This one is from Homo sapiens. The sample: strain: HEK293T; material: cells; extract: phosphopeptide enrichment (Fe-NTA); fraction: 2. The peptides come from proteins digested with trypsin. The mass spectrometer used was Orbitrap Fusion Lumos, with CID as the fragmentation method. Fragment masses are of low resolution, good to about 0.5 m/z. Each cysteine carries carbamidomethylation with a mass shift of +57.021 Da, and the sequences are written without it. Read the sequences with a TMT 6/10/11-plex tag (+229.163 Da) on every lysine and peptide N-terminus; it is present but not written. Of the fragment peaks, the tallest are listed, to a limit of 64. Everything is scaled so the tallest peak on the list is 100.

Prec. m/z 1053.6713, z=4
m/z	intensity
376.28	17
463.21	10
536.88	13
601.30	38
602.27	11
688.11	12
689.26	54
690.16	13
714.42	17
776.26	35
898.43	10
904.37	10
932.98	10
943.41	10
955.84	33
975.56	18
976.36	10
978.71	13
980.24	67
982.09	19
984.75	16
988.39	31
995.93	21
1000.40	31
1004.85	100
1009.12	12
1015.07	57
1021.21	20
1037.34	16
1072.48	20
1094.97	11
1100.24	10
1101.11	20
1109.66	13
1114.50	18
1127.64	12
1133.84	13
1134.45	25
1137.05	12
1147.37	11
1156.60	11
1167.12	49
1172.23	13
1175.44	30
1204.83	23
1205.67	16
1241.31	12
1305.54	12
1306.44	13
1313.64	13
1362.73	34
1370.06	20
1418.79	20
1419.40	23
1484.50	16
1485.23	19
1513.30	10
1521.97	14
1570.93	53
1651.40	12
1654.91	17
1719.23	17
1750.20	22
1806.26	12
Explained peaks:
y4	689.26
b24++	1570.93
y5	776.26
b20++	1362.73
b21++	1419.40
y8	1072.48
b21-H3PO4++	1370.06
y7	975.56
b26++	1654.91
y1	376.28
b22++	1484.50
y8++	536.88
b20-H3PO4++	1313.64
y4 isotope	690.16
b17-H3PO4++	1127.64
b18++	1241.31
y7 isotope	976.36
y6	904.37
b23++	1513.30
y2	463.21
Rank 1: GAES(ph)ENEEES(ph)PRQES(ph)S(ph)GEEIIMGDPAQSPESK
Posterior probability: 0.80